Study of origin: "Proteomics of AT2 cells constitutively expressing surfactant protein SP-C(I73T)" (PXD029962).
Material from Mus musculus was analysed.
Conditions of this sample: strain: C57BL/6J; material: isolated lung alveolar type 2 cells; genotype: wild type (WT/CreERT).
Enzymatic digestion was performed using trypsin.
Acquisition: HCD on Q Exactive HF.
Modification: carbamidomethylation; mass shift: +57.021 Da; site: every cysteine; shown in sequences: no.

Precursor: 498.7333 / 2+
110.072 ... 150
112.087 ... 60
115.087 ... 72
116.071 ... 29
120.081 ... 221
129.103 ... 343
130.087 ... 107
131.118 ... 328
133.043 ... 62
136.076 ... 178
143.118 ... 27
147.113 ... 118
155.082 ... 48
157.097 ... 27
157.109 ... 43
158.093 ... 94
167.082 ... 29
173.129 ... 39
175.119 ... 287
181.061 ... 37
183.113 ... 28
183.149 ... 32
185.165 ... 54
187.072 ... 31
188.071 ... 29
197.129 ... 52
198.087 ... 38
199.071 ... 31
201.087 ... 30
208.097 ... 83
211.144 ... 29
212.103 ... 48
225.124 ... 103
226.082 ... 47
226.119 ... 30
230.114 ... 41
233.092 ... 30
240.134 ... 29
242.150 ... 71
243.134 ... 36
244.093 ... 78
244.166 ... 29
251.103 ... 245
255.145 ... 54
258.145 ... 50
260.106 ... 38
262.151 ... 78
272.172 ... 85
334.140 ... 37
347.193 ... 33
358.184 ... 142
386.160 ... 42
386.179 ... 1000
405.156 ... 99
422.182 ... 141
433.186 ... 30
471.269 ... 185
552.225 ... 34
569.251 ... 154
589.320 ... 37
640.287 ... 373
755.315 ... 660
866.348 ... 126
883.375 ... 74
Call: LQDAFCSR - 99%
Molecular formula: C41H65N13O14S | Precursor error: +2.6 ppm | Intensity explained: 39% | Protein: Tether containing UBX domain for GLUT4 (Aspscr1, Q8VBT9) | Residues: 104-111 | Species: Mus musculus | Observed mass: 995.452 Da
Peak annotations: 755.315: y6+, 640.287: y5+, 175.119: y1+, 120.081: Imm-F, 569.251: y4+, 422.182: y3+, 866.348: y7-NH3+, 225.124: b2-NH3+, 405.156: y3-NH3+, 158.093: y1-NH3+, 262.151: y2+, 883.375: y7+, 242.150: b2+, 133.043: Imm-C(cam), 112.087: Imm-R-NH3, 157.109: y1-H2O+, 334.140: DAF internal, 552.225: y4-NH3+, 433.186: y7-H2O++